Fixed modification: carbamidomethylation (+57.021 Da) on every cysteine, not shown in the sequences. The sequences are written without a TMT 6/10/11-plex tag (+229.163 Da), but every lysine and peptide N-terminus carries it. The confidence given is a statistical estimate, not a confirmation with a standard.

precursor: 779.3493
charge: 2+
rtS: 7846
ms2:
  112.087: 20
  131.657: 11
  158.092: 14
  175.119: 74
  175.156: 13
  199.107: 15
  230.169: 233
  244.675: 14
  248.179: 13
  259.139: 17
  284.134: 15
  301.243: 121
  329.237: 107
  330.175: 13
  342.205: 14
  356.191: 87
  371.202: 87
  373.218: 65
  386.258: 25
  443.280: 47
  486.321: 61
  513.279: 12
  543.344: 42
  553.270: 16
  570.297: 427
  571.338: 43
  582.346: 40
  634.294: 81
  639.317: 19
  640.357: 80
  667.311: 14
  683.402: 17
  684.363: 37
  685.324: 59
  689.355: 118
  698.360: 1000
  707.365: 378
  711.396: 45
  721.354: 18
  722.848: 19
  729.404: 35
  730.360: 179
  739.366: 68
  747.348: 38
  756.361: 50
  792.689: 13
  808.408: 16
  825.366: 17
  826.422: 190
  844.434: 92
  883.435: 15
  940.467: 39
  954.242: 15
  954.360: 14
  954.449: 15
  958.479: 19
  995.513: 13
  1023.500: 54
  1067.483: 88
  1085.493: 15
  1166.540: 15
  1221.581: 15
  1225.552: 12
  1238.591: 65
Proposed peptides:
- VGGQS(ph)ADGGM(ox)PTR | very high
Modifications: phosphorylation on S5 and oxidation on M10
Monoisotopic mass: 1556.6857 Da
Explained intensity: 45%
Backbone bonds with an ion: 7 of 12
From protein: Uncharacterized protein (CHLRE_04g216000v5, A0A2K3DTQ6)
Species: Chlamydomonas reinhardtii
Stretches of unproven order: S5-D7, G8-M10, P11-T12
Peak identities:
- 570.297: y6-64
- 230.169: whole tag
- 826.422: b7-98
- 730.360: precursor-98^2
- 301.243: a1
- 329.237: b1
- 356.191: y3-17
- 634.294: y6
- 640.357: b5-98
- 175.119: y1
- 373.218: y3
- 685.324: y7-64
- 756.361: y8-64
- 443.280: b3
- 711.396: b6-98
- 571.338: b4
- 543.344: a4
- 940.467: b9-98
- 747.348: precursor-64^2
- 386.258: b2
- 112.087: R-17 immonium
- 259.139: y2-17
- 158.092: y1-17
- 513.279: y5-64

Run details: The biological source of the sample is Chlamydomonas reinhardtii. Experimental condition: method: TMT 6-plex, Q Exactive Plus. Digestion: trypsin. Method used for fragmentation: HCD.